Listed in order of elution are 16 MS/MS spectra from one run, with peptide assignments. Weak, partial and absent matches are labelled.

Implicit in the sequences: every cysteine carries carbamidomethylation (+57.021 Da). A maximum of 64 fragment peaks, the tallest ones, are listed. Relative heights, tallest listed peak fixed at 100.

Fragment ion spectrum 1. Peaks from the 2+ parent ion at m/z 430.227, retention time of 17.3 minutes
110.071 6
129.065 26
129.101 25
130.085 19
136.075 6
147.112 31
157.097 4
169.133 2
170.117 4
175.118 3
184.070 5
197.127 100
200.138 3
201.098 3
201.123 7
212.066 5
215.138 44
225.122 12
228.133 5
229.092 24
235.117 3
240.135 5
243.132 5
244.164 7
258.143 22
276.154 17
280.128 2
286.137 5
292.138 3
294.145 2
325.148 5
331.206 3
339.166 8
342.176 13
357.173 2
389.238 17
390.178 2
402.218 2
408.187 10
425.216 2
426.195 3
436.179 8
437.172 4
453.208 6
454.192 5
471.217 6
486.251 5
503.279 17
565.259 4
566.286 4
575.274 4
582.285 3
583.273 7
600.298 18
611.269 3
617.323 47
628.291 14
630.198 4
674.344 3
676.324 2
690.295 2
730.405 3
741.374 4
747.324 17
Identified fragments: 147.112: y1 | 276.154: y2 | 389.238: y3 | 503.279: y4 | 617.323: y5 | 730.405: y6 | 243.132: b2 | 357.173: b3 | 471.217: b4 | 129.101: y1-H2O | 130.085: y1-NH3 | 258.143: y2-H2O | 486.251: y4-NH3 | 600.298: y5-NH3 | 225.122: b2-H2O | 339.166: b3-H2O | 453.208: b4-H2O | 454.192: b4-NH3 | 566.286: b5-H2O | 215.138: a2 | 200.138: int(IN-CO) | 201.098: int(NN-CO) | 228.133: int(IN) | 229.092: int(NN) | 342.176: int(INN)
Candidate sequences: {"EINNLEK": "99%"}
Mods: none; Bond coverage: 6 of 6; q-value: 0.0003

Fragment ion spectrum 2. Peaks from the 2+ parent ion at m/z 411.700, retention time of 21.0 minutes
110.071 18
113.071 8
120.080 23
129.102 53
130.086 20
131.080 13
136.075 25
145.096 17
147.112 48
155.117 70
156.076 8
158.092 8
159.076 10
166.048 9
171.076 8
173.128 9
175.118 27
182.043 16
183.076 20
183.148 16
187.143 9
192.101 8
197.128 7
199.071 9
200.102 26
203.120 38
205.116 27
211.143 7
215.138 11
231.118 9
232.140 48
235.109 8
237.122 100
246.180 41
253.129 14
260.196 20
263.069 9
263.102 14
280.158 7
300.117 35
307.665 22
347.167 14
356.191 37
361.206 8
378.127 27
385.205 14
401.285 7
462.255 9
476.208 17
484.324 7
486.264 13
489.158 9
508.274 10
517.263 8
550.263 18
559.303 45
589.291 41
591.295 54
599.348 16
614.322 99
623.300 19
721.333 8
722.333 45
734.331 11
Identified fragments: 147.112: y1 | 246.180: y2 | 361.206: y3 | 508.274: y4 | 623.300: y5 | 200.102: b2 | 129.102: y1-H2O | 130.086: y1-NH3 | 734.331: y6-NH3 | 183.076: b2-NH3 | 120.080: Imm-F
Candidate sequences: {"AQDFDVK": "99%"}
Mods: none; Bond coverage: 5 of 6; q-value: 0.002

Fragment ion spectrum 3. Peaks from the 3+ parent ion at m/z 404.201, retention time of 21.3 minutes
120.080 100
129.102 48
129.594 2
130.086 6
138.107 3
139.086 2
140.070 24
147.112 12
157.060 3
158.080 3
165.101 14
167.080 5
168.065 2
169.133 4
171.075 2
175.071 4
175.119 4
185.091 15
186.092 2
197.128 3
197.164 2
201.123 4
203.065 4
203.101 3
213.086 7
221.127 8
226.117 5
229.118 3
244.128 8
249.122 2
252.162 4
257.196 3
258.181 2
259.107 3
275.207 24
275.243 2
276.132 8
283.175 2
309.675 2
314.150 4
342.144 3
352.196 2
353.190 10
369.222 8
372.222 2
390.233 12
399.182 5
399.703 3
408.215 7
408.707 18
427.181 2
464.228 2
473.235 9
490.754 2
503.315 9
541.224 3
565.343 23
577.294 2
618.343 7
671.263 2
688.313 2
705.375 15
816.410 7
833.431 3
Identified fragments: 147.112: y1 | 275.207: y2 | 138.107: y2(2+) | 390.233: y3 | 503.315: y4 | 252.162: y4(2+) | 618.343: y5 | 309.675: y5(2+) | 705.375: y6 | 353.190: y6(2+) | 833.431: y7 | 490.754: y8(2+) | 129.102: y1-H2O | 130.086: y1-NH3 | 257.196: y2-H2O | 258.181: y2-NH3 | 129.594: y2-NH3(2+) | 372.222: y3-H2O | 816.410: y7-NH3 | 408.215: y7-H2O(2+) | 408.707: y7-NH3(2+) | 213.086: b2-H2O | 203.101: a2 | 175.071: int(SD-CO) | 201.123: int(DI-CO) | 203.065: int(SD) | 221.127: int(TF-CO) | 229.118: int(DI) | 244.128: int(DK) | 249.122: int(TF) | 276.132: int(FQ) | 120.080: Imm-F
Candidate sequences: {"ETFQSDIDKK": "99%"}
Mods: none; Bond coverage: 8 of 9; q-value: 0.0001

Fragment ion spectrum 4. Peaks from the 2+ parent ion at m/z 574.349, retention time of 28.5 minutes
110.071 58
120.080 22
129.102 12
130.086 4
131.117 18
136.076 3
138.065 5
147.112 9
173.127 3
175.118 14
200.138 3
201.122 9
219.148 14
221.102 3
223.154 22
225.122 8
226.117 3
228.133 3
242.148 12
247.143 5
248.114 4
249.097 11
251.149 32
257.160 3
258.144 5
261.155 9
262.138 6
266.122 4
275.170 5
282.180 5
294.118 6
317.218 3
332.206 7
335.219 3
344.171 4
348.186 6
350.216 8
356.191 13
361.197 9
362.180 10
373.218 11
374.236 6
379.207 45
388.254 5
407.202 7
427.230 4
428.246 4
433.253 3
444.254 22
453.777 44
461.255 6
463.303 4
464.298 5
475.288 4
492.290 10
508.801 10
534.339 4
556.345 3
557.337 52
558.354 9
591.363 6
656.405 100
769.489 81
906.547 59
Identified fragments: 175.118: y1 | 373.218: y3 | 444.254: y4 | 557.337: y5 | 656.405: y6 | 769.489: y7 | 906.547: y8 | 453.777: y8(2+) | 242.148: b2 | 379.207: b3 | 492.290: b4 | 591.363: b5 | 356.191: y3-NH3 | 427.230: y4-NH3 | 508.801: y9-H2O(2+) | 225.122: b2-NH3 | 361.197: b3-H2O | 362.180: b3-NH3 | 464.298: a4 | 223.154: int(HL-CO) | 251.149: int(HL) | 266.122: int(QH) | 282.180: int(IAP) | 350.216: int(HLV) | 463.303: int(HLVI) | 110.071: Imm-H
Candidate sequences: {"IQHLVIAPTR": "99%"}
Mods: none; Bond coverage: 7 of 9; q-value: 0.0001

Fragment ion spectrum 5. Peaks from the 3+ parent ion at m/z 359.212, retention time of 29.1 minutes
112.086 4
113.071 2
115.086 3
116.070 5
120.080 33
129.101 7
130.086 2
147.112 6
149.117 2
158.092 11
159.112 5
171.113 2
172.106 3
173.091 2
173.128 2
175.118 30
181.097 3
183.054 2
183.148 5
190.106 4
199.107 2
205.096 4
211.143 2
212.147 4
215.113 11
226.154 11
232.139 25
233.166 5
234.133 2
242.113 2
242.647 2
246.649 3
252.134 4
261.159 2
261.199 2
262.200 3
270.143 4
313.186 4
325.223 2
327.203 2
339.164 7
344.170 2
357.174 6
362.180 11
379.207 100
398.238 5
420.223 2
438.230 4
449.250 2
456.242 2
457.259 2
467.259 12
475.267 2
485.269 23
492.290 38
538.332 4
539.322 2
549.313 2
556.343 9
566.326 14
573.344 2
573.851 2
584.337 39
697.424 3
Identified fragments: 175.118: y1 | 232.139: y2 | 379.207: y3 | 190.106: y3(2+) | 492.290: y4 | 246.649: y4(2+) | 226.154: b2 | 327.203: b3 | 398.238: b4 | 485.269: b5 | 584.337: b6 | 697.424: b7 | 158.092: y1-NH3 | 215.113: y2-NH3 | 362.180: y3-NH3 | 475.267: y4-NH3 | 467.259: b5-H2O | 234.133: b5-H2O(2+) | 566.326: b6-H2O | 556.343: a6 | 171.113: int(PT-CO) | 173.091: int(TA) | 181.097: int(PT-H2O) | 199.107: int(PT) | 205.096: int(FG) | 233.166: int(IF-CO) | 252.134: int(PTA-H2O) | 261.159: int(IF) | 270.143: int(PTA) | 357.174: int(PTAS) | 456.242: int(PTASV) | 112.086: Imm-R-NH3 | 120.080: Imm-F
Candidate sequences: {"KPTASVIFGR": "99%"}
Mods: none; Bond coverage: 8 of 9; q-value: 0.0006

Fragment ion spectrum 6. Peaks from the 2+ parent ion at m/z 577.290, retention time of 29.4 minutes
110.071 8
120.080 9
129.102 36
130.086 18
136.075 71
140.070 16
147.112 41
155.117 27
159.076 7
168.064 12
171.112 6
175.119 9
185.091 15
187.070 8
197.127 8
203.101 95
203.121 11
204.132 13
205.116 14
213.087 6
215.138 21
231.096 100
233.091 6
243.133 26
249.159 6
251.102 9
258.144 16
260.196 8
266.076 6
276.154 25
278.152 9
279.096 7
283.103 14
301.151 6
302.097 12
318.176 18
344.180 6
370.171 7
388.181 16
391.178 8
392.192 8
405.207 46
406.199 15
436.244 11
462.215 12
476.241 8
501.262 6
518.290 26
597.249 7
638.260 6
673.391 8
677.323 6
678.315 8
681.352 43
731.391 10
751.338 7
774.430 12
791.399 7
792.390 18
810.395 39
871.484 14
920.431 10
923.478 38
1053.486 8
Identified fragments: 147.112: y1 | 204.132: y2 | 318.176: y3 | 405.207: y4 | 518.290: y5 | 681.352: y6 | 810.395: y7 | 923.478: y8 | 231.096: b2 | 344.180: b3 | 129.102: y1-H2O | 130.086: y1-NH3 | 301.151: y3-NH3 | 388.181: y4-NH3 | 501.262: y5-NH3 | 792.390: y7-H2O | 213.087: b2-H2O | 203.101: a2 | 215.138: int(EI-CO) | 243.133: int(EI) | 136.075: Imm-Y
Candidate sequences: {"TEIEYLSNGK": "99%"}
Mods: none; Bond coverage: 8 of 9; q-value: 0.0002

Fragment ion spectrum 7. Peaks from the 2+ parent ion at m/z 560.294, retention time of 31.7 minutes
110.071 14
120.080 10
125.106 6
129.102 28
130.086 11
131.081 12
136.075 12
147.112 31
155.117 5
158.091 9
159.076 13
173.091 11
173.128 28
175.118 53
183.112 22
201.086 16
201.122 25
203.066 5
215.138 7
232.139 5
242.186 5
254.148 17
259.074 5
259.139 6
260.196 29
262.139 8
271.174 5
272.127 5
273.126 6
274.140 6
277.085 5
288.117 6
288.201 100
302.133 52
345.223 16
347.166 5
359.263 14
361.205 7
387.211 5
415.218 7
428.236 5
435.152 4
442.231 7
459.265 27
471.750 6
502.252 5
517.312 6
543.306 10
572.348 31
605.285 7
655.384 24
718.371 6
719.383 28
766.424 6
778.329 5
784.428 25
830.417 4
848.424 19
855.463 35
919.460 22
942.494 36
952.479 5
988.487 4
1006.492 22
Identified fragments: 175.118: y1 | 288.201: y2 | 345.223: y3 | 459.265: y4 | 572.348: y5 | 719.383: y6 | 848.424: y7 | 919.460: y8 | 1006.492: y9 | 201.122: b2 | 158.091: y1-NH3 | 271.174: y2-NH3 | 655.384: y6-CH4SO | 784.428: y7-CH4SO | 830.417: y7-H2O | 855.463: y8-CH4SO | 942.494: y9-CH4SO | 988.487: y9-H2O | 183.112: b2-H2O | 254.148: b3-H2O | 173.128: a2 | 131.081: int(SA-CO) | 159.076: int(SA) | 173.091: int(AE-CO) | 201.086: int(AE) | 259.074: int(EM[Oxidation]-H2O) | 277.085: int(EM[Oxidation]) | 288.117: int(SAE) | 435.152: int(SAEM[Oxidation])
Candidate sequences: {"LSAEM[Oxidation]LNGIR": "99%"}
Mods: oxidation on M5; Bond coverage: 9 of 9; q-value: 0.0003

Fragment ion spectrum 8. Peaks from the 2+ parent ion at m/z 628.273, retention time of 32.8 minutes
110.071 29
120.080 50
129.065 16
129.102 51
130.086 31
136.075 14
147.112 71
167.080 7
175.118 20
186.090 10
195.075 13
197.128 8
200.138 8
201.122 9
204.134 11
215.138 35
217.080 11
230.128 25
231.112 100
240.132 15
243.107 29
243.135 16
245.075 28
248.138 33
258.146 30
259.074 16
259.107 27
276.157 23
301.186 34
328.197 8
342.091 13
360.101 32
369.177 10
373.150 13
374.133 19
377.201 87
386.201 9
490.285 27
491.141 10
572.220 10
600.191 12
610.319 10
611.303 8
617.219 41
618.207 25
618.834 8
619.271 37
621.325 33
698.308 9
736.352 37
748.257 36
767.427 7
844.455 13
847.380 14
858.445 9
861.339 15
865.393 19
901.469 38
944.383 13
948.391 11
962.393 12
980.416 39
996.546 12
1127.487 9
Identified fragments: 147.112: y1 | 276.157: y2 | 377.201: y3 | 490.285: y4 | 621.325: y5 | 736.352: y6 | 865.393: y7 | 1127.487: y9 | 129.102: y1-H2O | 130.086: y1-NH3 | 258.146: y2-H2O | 847.380: y7-H2O | 259.107: b2-NH3 | 373.150: b3-H2O | 374.133: b3-NH3 | 617.219: b5-H2O | 618.207: b5-NH3 | 748.257: b6-H2O | 861.339: b7-H2O | 962.393: b8-H2O | 248.138: a2 | 619.271: precursor-H2O(2+) | 197.128: int(IT-H2O) | 215.138: int(IT) | 217.080: int(DE-CO) | 245.075: int(DE) | 342.091: int(DED-H2O) | 360.101: int(DED) | 491.141: int(DEDM) | 120.080: Imm-F
Candidate sequences: {"QFDEDMITEK": "99%"}
Mods: none; Bond coverage: 8 of 9; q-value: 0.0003

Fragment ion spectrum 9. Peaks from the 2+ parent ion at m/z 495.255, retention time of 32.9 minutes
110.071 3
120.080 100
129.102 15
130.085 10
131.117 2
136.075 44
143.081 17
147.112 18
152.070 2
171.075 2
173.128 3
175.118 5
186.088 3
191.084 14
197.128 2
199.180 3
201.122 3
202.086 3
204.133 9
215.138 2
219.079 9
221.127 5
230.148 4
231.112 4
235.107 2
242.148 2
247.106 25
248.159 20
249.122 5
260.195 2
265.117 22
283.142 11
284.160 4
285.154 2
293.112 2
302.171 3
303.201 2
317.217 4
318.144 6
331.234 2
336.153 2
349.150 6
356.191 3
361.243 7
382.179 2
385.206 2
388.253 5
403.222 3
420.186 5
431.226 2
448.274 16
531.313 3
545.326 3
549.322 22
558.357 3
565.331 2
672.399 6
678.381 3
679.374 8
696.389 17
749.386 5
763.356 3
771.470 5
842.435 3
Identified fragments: 147.112: y1 | 260.195: y2 | 331.234: y3 | 565.331: y5 | 679.374: y6 | 842.435: y7 | 129.102: y1-H2O | 130.085: y1-NH3 | 283.142: a2 | 349.150: int(YNA) | 420.186: int(NAYA) | 120.080: Imm-F | 136.075: Imm-Y
Candidate sequences: {"FYNAYALK": "95%"}
Mods: none; Bond coverage: 6 of 7; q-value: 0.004
Likely also present: EYFTSLTK/2 at m/z 494.75, with 248.159: y2 | 293.112: b2 | 361.243: y3 | 448.274: y4 | 549.322: y5 | 696.389: y6

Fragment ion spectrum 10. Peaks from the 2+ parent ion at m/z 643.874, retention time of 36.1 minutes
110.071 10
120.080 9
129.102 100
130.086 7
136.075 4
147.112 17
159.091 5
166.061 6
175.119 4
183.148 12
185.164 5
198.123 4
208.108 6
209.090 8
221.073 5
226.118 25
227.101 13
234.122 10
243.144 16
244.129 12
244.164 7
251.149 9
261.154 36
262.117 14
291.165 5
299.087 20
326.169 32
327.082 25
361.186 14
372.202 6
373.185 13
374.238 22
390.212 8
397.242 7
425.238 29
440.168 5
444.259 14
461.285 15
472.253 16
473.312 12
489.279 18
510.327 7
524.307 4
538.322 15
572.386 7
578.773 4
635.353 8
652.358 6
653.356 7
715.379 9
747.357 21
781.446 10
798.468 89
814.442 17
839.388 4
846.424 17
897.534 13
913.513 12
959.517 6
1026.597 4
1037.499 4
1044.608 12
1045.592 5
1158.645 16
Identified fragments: 147.112: y1 | 261.154: y2 | 374.238: y3 | 473.312: y4 | 798.468: y7 | 897.534: y8 | 1044.608: y9 | 1158.645: y10 | 243.144: b2 | 390.212: b3 | 489.279: b4 | 715.379: b6 | 814.442: b7 | 913.513: b8 | 1026.597: b9 | 129.102: y1-H2O | 130.086: y1-NH3 | 244.129: y2-NH3 | 781.446: y7-NH3 | 226.118: b2-NH3 | 372.202: b3-H2O | 373.185: b3-NH3 | 472.253: b4-NH3 | 461.285: a4 | 209.090: int(PE-H2O) | 227.101: int(PE) | 234.122: int(NF-CO) | 262.117: int(NF) | 326.169: int(VPE) | 361.186: int(NFV) | 425.238: int(VPEV) | 538.322: int(PEVVL) | 120.080: Imm-F
Candidate sequences: {"KNFVPEVVLNK": "99%"}
Mods: none; Bond coverage: 9 of 10; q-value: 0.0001

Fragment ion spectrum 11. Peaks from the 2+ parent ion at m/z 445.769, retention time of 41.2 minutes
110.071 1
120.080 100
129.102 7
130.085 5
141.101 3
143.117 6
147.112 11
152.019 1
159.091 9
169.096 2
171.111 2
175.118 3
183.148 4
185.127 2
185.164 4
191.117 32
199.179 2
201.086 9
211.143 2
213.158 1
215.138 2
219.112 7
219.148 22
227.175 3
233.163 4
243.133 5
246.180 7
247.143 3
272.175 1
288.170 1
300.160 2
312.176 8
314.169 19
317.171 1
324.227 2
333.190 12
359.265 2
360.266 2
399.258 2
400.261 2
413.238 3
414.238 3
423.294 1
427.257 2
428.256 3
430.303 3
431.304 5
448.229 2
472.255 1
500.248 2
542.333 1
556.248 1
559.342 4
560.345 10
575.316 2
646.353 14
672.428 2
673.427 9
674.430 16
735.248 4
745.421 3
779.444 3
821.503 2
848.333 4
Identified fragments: 147.112: y1 | 246.180: y2 | 359.265: y3 | 430.303: y4 | 559.342: y5 | 672.428: y6 | 219.112: b2 | 129.102: y1-H2O | 130.085: y1-NH3 | 191.117: a2 | 185.127: int(AL) | 185.164: int(LV-CO) | 201.086: int(EA) | 213.158: int(LV) | 215.138: int(IE-CO) | 243.133: int(IE) | 314.169: int(IEA) | 413.238: int(EALV) | 427.257: int(IEAL) | 120.080: Imm-F
Candidate sequences: {"AFIEALVK": "99%"}
Mods: none; Bond coverage: 6 of 7; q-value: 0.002

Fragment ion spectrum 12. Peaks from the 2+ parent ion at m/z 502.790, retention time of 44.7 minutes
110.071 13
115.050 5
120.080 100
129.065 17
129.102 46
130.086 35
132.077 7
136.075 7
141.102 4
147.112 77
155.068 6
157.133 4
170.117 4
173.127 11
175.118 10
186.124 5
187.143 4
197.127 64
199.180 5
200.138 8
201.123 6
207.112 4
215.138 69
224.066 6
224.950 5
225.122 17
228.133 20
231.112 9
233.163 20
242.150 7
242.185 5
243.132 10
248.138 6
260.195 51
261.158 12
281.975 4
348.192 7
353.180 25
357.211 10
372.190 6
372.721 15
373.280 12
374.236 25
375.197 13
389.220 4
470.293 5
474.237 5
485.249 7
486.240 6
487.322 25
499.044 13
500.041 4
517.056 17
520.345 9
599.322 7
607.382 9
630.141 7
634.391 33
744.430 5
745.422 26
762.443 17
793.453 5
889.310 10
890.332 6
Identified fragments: 147.112: y1 | 260.195: y2 | 374.236: y3 | 487.322: y4 | 634.391: y5 | 762.443: y6 | 243.132: b2 | 129.102: y1-H2O | 130.086: y1-NH3 | 242.185: y2-H2O | 357.211: y3-NH3 | 470.293: y4-NH3 | 745.422: y6-NH3 | 225.122: b2-H2O | 353.180: b3-H2O | 215.138: a2 | 200.138: int(LN-CO) | 228.133: int(LN) | 233.163: int(FL-CO) | 242.150: int(IQ) | 261.158: int(FL) | 375.197: int(FLN) | 120.080: Imm-F
Candidate sequences: {"EIQFLNLK": "99%"}
Mods: none; Bond coverage: 6 of 7; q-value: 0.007

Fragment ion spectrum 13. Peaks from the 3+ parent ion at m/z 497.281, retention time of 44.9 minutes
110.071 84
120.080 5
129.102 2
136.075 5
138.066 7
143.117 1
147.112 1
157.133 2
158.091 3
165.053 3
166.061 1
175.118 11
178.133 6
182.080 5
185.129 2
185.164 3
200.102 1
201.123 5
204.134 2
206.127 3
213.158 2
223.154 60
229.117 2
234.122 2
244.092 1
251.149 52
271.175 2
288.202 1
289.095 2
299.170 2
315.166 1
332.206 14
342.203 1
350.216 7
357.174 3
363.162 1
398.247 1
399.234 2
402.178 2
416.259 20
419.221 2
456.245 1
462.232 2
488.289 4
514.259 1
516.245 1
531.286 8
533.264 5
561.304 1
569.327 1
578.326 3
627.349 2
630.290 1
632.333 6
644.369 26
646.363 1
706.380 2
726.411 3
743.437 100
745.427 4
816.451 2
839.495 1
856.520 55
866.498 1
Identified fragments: 147.112: y1 | 204.134: y2 | 419.221: y4 | 533.264: y5 | 632.333: y6 | 816.451: y8 | 299.170: b3 | 462.232: b4 | 561.304: b5 | 745.427: b7 | 129.102: y1-H2O | 315.166: y3-NH3 | 516.245: y5-NH3 | 143.117: a2 | 271.175: a3 | 136.075: Imm-Y
Candidate sequences: {"VAQYVLAIVNSQGK": "90%"}
Mods: none; Bond coverage: 10 of 13; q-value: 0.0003

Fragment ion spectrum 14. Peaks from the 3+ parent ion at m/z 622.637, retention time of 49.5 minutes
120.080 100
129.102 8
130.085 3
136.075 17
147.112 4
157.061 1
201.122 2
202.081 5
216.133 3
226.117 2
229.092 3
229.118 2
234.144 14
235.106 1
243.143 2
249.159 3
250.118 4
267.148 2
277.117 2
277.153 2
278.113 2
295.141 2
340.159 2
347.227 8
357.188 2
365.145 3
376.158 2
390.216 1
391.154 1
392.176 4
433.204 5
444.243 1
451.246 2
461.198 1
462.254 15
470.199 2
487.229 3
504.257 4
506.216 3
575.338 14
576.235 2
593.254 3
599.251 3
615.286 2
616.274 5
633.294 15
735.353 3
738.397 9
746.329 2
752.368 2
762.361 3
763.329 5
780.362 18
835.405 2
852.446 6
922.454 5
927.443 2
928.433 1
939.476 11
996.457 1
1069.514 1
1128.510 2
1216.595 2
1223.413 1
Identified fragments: 147.112: y1 | 234.144: y2 | 347.227: y3 | 462.254: y4 | 575.338: y5 | 738.397: y6 | 852.446: y7 | 939.476: y8 | 243.143: b2 | 357.188: b3 | 504.257: b4 | 633.294: b5 | 780.362: b6 | 927.443: b7 | 1128.510: b9 | 129.102: y1-H2O | 130.085: y1-NH3 | 216.133: y2-H2O | 444.243: y4-H2O | 835.405: y7-NH3 | 922.454: y8-NH3 | 1069.514: y9-NH3 | 1216.595: y10-NH3 | 226.117: b2-NH3 | 340.159: b3-NH3 | 487.229: b4-NH3 | 615.286: b5-H2O | 616.274: b5-NH3 | 762.361: b6-H2O | 763.329: b6-NH3 | 996.457: b8-H2O | 752.368: a6 | 201.122: int(IS) | 202.081: int(SN) | 229.092: int(NN) | 229.118: int(ID) | 235.106: int(FS) | 249.159: int(YI-CO) | 250.118: int(NY-CO) | 267.148: int(FF-CO) | 277.117: int(FE) | 277.153: int(YI) | 278.113: int(NY) | 295.141: int(FF) | 365.145: int(SNY) | 376.158: int(NNF) | 120.080: Imm-F | 136.075: Imm-Y
Candidate sequences: {"KNNFEFFSNYIDISK": "99%"}
Mods: none; Bond coverage: 13 of 14; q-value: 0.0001

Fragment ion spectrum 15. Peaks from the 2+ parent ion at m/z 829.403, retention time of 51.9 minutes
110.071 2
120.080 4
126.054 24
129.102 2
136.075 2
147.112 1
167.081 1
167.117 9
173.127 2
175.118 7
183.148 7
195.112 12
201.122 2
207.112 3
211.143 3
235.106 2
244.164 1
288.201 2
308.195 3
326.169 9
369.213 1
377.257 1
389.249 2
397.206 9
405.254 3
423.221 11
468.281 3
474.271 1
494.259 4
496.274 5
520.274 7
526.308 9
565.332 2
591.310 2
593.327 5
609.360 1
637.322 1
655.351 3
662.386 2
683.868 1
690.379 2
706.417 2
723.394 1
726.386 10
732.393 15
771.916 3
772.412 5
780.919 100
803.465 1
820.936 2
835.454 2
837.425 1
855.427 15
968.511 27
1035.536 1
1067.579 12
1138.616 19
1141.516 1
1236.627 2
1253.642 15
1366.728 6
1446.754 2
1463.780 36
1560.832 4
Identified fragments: 147.112: y1 | 235.106: b2 | 129.102: y1-H2O | 207.112: a2 | 120.080: Imm-F
Candidate sequences: {"SFLGINFNDITSSDK": "60%", "other": "40%"}

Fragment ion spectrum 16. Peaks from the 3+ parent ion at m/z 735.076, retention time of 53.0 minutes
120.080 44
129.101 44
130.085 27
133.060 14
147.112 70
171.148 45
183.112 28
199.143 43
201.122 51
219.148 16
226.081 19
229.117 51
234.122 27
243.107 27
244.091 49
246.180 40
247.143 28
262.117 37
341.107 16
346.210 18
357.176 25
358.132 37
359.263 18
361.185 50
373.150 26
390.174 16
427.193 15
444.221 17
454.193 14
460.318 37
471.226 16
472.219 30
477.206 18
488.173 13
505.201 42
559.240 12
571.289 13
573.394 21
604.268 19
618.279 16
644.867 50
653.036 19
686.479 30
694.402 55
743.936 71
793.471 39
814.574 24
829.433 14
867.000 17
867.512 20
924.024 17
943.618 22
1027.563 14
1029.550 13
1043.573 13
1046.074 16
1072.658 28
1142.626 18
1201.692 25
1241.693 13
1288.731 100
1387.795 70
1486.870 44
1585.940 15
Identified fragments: 147.112: y1 | 246.180: y2 | 359.263: y3 | 460.318: y4 | 573.394: y5 | 686.479: y6 | 814.574: y7 | 943.618: y8 | 1072.658: y9 | 1201.692: y10 | 1288.731: y11 | 644.867: y11(2+) | 1387.795: y12 | 694.402: y12(2+) | 1486.870: y13 | 743.936: y13(2+) | 1585.940: y14 | 793.471: y14(2+) | 867.000: y15(2+) | 924.024: y16(2+) | 229.117: b2 | 357.176: b3 | 618.279: b5 | 129.101: y1-H2O | 130.085: y1-NH3 | 454.193: b4-NH3 | 201.122: a2 | 171.148: int(VV-CO) | 199.143: int(VV) | 219.148: int(FV-CO) | 234.122: int(NF-CO) | 243.107: int(QN) | 244.091: int(DQ) | 247.143: int(FV) | 262.117: int(NF) | 346.210: int(FVV) | 358.132: int(DQN) | 361.185: int(NFV) | 390.174: int(QNF) | 505.201: int(DQNF) | 120.080: Imm-F
Candidate sequences: {"IDQNFVVVSEEEKLITLVK": "99%"}
Mods: none; Bond coverage: 17 of 18; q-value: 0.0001

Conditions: Cleaved with trypsin. Acquired on Orbitrap Exploris 480 with HCD.